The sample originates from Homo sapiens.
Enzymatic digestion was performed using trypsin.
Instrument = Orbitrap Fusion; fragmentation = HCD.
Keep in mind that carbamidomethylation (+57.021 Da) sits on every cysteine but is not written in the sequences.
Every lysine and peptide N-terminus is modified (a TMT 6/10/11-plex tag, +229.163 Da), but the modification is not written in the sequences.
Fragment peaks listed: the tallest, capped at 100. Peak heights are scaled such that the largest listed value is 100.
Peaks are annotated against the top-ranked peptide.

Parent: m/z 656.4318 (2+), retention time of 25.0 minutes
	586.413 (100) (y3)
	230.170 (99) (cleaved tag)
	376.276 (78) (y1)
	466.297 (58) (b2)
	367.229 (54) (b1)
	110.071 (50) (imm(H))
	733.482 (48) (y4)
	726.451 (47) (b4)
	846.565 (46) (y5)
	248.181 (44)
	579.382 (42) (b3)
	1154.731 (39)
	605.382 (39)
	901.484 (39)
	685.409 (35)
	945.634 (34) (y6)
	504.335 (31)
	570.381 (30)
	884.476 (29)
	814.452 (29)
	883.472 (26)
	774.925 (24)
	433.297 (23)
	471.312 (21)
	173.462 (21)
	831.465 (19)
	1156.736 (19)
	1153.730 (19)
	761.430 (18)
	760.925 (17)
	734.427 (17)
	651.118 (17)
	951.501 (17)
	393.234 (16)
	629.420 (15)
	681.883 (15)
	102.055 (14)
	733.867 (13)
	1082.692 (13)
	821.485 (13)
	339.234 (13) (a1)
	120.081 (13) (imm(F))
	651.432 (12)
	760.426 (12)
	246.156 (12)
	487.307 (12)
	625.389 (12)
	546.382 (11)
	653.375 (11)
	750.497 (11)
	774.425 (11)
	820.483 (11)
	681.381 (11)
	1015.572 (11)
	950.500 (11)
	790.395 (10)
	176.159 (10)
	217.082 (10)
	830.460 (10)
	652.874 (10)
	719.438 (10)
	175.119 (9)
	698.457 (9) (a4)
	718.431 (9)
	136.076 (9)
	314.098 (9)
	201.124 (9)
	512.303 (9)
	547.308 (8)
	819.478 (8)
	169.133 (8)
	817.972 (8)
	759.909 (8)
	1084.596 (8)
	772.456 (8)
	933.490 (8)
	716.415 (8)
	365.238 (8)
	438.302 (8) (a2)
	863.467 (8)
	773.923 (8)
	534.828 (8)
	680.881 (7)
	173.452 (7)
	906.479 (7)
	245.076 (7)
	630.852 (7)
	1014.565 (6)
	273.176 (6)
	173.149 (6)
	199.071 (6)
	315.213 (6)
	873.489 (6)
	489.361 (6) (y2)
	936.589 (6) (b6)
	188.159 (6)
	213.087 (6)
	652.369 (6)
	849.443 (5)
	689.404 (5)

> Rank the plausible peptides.
HVLFPLK - 99%

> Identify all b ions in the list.
b1, b2, b3, b4 and b6.